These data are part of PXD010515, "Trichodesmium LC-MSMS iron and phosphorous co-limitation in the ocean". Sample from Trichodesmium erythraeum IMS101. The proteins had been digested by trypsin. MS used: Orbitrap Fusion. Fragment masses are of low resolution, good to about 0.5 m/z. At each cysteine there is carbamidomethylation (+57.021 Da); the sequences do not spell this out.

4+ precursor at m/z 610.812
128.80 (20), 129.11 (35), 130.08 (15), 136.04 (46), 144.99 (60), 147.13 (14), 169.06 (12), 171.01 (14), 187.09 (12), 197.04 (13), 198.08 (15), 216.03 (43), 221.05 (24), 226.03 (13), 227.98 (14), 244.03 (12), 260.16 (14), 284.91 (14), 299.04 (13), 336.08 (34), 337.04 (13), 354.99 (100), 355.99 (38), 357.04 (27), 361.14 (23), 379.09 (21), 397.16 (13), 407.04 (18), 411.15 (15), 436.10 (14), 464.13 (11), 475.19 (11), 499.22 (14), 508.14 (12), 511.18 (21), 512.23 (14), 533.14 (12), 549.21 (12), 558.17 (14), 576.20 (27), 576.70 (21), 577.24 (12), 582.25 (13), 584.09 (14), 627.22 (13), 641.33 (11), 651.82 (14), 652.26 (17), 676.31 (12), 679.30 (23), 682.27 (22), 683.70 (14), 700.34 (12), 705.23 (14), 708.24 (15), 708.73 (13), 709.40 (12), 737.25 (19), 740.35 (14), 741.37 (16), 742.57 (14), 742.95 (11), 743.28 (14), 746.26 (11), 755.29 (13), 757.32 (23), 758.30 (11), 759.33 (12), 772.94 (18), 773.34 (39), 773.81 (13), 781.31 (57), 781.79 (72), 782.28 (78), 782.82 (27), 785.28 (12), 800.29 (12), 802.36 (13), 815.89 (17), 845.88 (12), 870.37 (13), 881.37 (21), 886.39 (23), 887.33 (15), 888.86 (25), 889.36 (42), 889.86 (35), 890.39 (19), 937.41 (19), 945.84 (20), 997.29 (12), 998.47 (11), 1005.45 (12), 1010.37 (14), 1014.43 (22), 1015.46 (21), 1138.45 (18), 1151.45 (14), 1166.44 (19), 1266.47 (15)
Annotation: 781.79: y13++, 144.99: b2, 136.04: imm(Y), 216.03: b3, 889.36: y15++, 129.11: y1-H2O, 757.32: y6, 886.39: y7, 1014.43: y8, 511.18: y4, 887.33: y7 isotope, 1266.47: y10, 260.16: y2, 1151.45: y9, 147.13: y1, 740.35: y6-NH3, 397.16: y3, 845.88: y14++, 533.14: b6-H2O, 758.30: y6 isotope
Candidates:
* SGADGYISKPVVDHQEFVNHIK (prob. 99%)
PTMs: none
Elemental formula: C109H166N30O34
Theoretical neutral mass: 2439.2183 Da
Backbone bonds with an ion: 14 of 21
From protein: Response regulator receiver protein (Tery_1902, Q114B7)
Residues: 105-126
Species: Trichodesmium erythraeum
Measured neutral mass: 2439.219 Da
Order taken from the database: S1-G2, D4-I7, P10-V12, F17-V18